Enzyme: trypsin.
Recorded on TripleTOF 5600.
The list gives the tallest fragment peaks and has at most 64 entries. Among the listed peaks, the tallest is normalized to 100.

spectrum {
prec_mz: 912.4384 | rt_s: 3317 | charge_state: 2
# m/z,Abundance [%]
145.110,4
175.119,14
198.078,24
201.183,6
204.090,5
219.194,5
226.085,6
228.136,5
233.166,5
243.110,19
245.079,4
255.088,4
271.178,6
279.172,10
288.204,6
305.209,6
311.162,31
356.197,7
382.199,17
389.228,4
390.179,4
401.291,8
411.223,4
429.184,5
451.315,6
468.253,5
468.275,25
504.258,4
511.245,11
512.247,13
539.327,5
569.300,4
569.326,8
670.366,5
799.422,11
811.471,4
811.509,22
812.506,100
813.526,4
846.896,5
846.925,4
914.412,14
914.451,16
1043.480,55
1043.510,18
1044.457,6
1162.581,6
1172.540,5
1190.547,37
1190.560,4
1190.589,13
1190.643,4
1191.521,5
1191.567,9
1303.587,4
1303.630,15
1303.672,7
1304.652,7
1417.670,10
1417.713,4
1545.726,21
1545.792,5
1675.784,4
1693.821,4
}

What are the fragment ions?
y2: 279.172
cleaved tag: 305.209
int. LNQ: 356.197
int. NQF: 390.179
b1: 468.275
b2: 569.326
b3: 670.366
b4: 799.422
b5: 914.451
b6: 1043.480
b7-H2O: 1172.540
b7: 1190.547
b8: 1303.630
b8 iso1: 1304.652
b9: 1417.670
b10: 1545.726
b11-NH3: 1675.784

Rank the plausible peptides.
(itraq8)-YTTEDEFLNQFI
Confidence: near certain, 99%

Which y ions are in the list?
y2.

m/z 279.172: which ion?
The ion y2 gives the peak at m/z 279.172; it corresponds to the last 2 residues (FI), charge 1+.